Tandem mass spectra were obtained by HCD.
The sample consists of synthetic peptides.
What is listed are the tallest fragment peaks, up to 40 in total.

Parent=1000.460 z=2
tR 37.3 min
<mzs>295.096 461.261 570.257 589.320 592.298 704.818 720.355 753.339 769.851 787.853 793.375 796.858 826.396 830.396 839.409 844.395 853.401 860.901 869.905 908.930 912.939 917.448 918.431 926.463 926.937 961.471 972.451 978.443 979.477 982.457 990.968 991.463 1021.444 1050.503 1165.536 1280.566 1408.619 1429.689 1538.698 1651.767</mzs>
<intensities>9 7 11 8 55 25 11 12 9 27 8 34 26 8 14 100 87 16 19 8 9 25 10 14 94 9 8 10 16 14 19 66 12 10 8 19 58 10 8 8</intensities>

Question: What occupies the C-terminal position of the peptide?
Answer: That is glutamate (E).

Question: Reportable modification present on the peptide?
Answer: No, nothing to report.

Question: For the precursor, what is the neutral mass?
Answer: From (m/z − 1.00728) × 2 we get 1998.905 Da.

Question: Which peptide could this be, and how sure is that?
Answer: HGAHFTAASVADDQPSIFE
Confidence: 99%

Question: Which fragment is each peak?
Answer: 592.298 = y5; 704.818 = b14(2+); 720.355 = y6; 753.339 = b15(2+); 787.853 = b16-H2O(2+); 793.375 = b8; 796.858 = b16(2+); 844.395 = b17-H2O(2+); 853.401 = b17(2+); 918.431 = b18-NH3(2+); 926.937 = b18(2+); 961.471 = b10-H2O; 979.477 = b10; 991.463 = precursor-H2O(2+); 1021.444 = y9; 1050.503 = b11; 1165.536 = b12; 1280.566 = b13; 1408.619 = b14

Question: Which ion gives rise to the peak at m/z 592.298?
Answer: m/z 592.298 represents y5, namely the last 5 residues (PSIFE), charge 1+.